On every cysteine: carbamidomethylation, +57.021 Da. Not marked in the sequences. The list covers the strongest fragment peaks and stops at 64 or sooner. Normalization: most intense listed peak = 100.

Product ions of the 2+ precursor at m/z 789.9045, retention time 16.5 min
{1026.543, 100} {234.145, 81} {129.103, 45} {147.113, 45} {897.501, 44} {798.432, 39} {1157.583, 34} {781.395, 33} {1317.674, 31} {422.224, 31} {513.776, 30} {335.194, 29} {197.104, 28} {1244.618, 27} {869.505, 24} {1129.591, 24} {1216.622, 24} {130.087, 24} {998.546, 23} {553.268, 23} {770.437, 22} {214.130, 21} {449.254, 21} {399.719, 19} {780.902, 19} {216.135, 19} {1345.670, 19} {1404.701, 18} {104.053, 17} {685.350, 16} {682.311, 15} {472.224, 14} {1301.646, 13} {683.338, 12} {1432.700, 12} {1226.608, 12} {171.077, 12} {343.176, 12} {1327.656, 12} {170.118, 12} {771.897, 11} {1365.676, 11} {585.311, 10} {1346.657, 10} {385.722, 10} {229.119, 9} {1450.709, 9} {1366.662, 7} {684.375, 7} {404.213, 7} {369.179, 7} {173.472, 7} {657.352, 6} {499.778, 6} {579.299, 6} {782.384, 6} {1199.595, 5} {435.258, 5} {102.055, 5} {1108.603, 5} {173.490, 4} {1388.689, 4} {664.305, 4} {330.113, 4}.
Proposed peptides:
1) GRPCK[hydroxyisobutyryl]IVEMSTSK, probability 90%
Mods: hydroxyisobutyrylation on K5 | Molecular formula: C65H115N19O22S2 | Precursor mass error: +2.5 ppm | Share of listed intensity explained: 88% | Stretches of unproven order: G1-R2, P3-C4
Matched peaks: 147.11 [y1]; 234.15 [y2]; 335.19 [y3]; 422.22 [y4]; 553.27 [y5]; 682.31 [y6]; 1108.60 [y9]; 1365.68 [y11]; 683.34 [y11 2+]; 214.13 [b2]; 685.35 [b5]; 798.43 [b6]; 399.72 [b6 2+]; 897.50 [b7]; 449.25 [b7 2+]; 1026.54 [b8]; 513.78 [b8 2+]; 1157.58 [b9]; 579.30 [b9 2+]; 1244.62 [b10]; 1345.67 [b11]; 1432.70 [b12]; 129.10 [y1-H2O]; 130.09 [y1-NH3]; 216.14 [y2-H2O]; 404.21 [y4-H2O]; 664.31 [y6-H2O]; 197.10 [b2-NH3]; 1226.61 [b10-H2O]; 1327.66 [b11-H2O]; 657.35 [a5]; 770.44 [a6]; 869.51 [a7]; 998.55 [a8]; 1129.59 [a9]; 1216.62 [a10]; 1317.67 [a11]; 1404.70 [a12]; 780.90 [parent-H2O 2+]; 781.40 [parent-NH3 2+]; 229.12 [internal VE]; 472.22 [internal PCK[hydroxyisobutyryl]]; 585.31 [internal PCK[hydroxyisobutyryl]I]; 684.38 [internal PCK[hydroxyisobutyryl]IV]; 102.06 [Imm-E]; 104.05 [Imm-M]

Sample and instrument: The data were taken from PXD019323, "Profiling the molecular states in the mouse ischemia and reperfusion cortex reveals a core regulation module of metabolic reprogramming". The sample was sourced from Mus musculus. Digested with trypsin. Instrument and fragmentation method: Q Exactive Plus, HCD.